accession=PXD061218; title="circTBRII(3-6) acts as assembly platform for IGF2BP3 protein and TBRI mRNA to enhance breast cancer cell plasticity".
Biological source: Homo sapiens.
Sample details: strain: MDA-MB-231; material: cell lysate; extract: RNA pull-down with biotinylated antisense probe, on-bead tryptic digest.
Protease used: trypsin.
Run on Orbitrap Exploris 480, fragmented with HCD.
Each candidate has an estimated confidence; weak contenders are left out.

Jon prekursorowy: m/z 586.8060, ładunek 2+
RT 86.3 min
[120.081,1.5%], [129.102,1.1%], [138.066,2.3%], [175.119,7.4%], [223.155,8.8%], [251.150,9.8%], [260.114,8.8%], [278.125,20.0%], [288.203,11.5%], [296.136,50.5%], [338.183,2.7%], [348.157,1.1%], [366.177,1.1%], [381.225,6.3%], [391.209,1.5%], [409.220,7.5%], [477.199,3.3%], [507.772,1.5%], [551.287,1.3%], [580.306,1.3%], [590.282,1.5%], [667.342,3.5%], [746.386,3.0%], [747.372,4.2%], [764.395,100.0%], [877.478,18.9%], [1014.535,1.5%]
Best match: ASHLPSYELR
ID confidence: 99%
Mods: none
Calculated monoisotopic mass: 1171.5986 Da
Precursor mass error: -1.0 ppm
Matched intensity: 95%
Precursor neutral mass: 1171.597 Da
Labelled peaks:
y1	175.119
HL-CO internal	223.155
HL internal	251.150
b3-H2O	278.125
y2	288.203
b3	296.136
SHL internal	338.183
PSY internal	348.157
a4	381.225
b4-H2O	391.209
b4	409.220
PSYE internal	477.199
y8(2+)	507.772
y9(2+)	551.287
y4	580.306
PSYEL internal	590.282
y5	667.342
y6-H2O	746.386
y6-NH3	747.372
y6	764.395
y7	877.478
y8	1014.535